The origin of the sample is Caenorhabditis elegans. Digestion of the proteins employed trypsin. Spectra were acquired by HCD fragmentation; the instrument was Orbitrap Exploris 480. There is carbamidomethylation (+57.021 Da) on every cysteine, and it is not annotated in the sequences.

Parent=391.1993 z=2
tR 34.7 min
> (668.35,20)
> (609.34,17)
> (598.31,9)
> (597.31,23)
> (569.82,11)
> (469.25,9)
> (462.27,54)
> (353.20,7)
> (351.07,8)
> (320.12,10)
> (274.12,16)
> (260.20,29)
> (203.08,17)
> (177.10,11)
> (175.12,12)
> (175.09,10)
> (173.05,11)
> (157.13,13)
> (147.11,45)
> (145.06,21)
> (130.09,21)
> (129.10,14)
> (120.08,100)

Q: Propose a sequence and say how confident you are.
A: DGFAMIK, 90%

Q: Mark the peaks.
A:
mz,ion
120.08,immonium F
462.27,y4
147.11,y1
260.20,y2
145.06,a2
130.09,y1-NH3
609.34,y5
203.08,internal AM
129.10,y1-H2O
173.05,b2
320.12,b3
175.09,internal AM-CO

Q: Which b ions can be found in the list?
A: b2 and b3.

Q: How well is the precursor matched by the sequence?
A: Error 0.0 ppm vs. calculated m/z 391.1993.

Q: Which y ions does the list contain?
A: y1, y2, y4 and y5.

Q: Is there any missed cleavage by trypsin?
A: Missed sites: 0.